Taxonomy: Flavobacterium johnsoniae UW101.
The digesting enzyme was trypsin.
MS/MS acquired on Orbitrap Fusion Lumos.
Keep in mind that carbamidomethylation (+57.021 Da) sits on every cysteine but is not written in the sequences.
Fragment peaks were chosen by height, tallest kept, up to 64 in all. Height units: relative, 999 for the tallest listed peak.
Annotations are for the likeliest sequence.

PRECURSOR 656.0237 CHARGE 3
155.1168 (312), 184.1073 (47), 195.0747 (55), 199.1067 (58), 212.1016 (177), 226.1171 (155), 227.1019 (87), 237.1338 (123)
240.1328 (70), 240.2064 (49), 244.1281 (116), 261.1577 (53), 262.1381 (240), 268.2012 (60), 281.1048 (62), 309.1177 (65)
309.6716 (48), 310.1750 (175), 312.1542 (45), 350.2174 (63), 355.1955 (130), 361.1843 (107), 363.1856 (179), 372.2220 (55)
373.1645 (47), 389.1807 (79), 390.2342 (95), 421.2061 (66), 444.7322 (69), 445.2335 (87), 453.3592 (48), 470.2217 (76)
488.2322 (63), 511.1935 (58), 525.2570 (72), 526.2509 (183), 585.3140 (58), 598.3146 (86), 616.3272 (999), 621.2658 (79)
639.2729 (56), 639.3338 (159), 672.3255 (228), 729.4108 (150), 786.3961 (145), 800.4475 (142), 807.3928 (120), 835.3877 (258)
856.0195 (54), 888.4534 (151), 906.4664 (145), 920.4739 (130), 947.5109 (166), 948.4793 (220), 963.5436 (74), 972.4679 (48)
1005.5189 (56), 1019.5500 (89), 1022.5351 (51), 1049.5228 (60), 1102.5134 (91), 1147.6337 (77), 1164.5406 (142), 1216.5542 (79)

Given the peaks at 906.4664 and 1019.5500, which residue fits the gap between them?
The distance between the peaks is 113.0836, which fits the residue mass of leucine or isoleucine (L/I), 113.0841.

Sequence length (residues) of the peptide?
Peptide length = 17 residues.

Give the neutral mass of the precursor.
Neutral mass: 1965.049 Da; formula: (m/z − 1.00728) × 3.

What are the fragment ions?
616.3272 [y5] | 155.1168 [b1] | 262.1381 [y2] | 947.5109 [y8] | 226.1171 [int(PAG)] | 888.4534 [b8-H2O] | 729.4108 [y6] | 906.4664 [b8] | 800.4475 [y7] | 355.1955 [int(PEK)] | 244.1281 [y2-H2O] | 390.2342 [y3] | 1019.5500 [b9] | 227.1019 [int(PE)] | 598.3146 [y5-H2O] | 389.1807 [int(PAGY)] | 1147.6337 [y10] | 470.2217 [int(PEKD)] | 444.7322 [b8-H2O++] | 268.2012 [b2] | 199.1067 [int(PE-CO)] | 639.2729 [int(PAGYYS)] | 372.2220 [y3-H2O] | 261.1577 [int(LF)] | 240.2064 [a2]

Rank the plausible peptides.
[Delta:H(2)C(2)]-KIPAGYYSLFAIPEKDK
How sure: probable

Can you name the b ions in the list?
b1, b2, b8 and b9.

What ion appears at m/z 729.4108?
The m/z 729.4108 peak is y6, meaning the last 6 residues (IPEKDK), charge 1+.